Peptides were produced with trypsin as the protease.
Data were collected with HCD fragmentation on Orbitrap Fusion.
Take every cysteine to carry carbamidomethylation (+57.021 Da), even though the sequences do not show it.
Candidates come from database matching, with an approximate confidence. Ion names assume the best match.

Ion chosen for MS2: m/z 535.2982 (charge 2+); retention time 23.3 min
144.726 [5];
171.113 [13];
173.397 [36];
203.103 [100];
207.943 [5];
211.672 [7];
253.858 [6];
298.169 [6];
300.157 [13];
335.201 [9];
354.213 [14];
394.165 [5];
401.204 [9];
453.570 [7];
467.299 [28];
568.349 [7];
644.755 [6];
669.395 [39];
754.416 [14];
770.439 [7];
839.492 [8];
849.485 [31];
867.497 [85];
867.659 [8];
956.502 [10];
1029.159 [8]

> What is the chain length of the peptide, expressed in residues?
The peptide is 10 residues long.

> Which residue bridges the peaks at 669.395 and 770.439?
Here the gap is 101.044, a match for threonine (T) with its residue mass of 101.048.

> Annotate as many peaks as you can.
  171.113 b(2)
  203.103 y(2)
  300.157 b(3)
  335.201 y(6)^2+
  354.213 int PQK
  401.204 b(4)
  467.299 int PQKL
  669.395 y(6)
  754.416 b(7)
  770.439 y(7)
  849.485 b(8)-H2O
  867.497 b(8)
  956.502 y(9)

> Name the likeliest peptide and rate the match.
LGETPQKLPS [0.99]